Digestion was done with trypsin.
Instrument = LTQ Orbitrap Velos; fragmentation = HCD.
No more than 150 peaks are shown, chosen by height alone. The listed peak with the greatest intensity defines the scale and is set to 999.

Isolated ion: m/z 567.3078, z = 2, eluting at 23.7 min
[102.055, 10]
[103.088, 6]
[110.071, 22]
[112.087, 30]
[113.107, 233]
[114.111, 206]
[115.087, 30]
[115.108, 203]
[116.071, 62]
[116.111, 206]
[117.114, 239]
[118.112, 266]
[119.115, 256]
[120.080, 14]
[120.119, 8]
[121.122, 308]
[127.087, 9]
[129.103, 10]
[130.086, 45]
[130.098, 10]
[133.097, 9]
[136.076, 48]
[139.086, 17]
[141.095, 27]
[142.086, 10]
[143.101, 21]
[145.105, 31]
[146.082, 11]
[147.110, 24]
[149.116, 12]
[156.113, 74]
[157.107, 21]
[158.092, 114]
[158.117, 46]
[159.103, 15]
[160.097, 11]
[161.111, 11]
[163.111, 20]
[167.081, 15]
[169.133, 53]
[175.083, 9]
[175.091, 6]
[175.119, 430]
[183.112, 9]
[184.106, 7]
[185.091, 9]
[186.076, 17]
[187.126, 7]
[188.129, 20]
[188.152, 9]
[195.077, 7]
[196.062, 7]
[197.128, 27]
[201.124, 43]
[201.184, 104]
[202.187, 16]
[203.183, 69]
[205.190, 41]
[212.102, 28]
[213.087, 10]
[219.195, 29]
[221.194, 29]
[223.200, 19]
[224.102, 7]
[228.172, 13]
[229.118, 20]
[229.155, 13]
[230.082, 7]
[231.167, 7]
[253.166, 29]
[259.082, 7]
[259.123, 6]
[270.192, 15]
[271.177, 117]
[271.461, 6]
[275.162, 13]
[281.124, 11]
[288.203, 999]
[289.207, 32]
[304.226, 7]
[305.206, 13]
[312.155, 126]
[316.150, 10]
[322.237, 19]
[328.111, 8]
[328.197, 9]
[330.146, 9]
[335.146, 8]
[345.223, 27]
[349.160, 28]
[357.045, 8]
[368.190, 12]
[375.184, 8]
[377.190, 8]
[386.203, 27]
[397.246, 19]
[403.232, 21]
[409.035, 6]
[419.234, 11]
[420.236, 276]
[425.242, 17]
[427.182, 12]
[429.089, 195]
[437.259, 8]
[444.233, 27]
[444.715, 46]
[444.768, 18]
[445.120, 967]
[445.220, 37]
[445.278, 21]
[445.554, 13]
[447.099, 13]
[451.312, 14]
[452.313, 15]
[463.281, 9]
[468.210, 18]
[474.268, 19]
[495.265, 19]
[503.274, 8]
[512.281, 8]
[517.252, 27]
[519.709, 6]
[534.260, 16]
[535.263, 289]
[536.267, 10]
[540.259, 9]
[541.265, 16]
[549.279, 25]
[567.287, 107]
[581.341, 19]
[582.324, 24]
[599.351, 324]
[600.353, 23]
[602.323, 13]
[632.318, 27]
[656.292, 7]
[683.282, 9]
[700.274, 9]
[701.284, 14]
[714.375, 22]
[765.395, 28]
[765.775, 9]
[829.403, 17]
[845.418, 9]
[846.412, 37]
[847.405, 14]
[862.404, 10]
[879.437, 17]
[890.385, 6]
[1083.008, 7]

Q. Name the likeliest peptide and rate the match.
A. [+304.2054]-DDPVDLR [99%]

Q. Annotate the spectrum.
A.
175.119 y1+
288.203 y2+
403.232 y3+
599.351 y5+
714.375 y6+
420.236 b1+
535.263 b2+
632.318 b3+
846.412 b5+
157.107 y1-H2O+
158.092 y1-NH3+
270.192 y2-H2O+
271.177 y2-NH3+
386.203 y3-NH3+
581.341 y5-H2O+
582.324 y5-NH3+
517.252 b2-H2O+
169.133 PV-CO internal
185.091 DP-CO internal
197.128 PV internal
201.124 DL-CO internal
213.087 DP internal
229.118 DL internal
312.155 DPV internal
425.242 PVDL internal
427.182 DPVD internal
112.087 imm R-NH3
113.107 reporter ion
114.111 reporter ion
115.108 reporter ion
116.111 reporter ion
117.114 reporter ion
118.112 reporter ion
119.115 reporter ion
120.119 reporter ion
121.122 reporter ion
289.207 y2+ 13C
536.267 b2+ 13C
600.353 y5+ 13C
847.405 b5+ 13C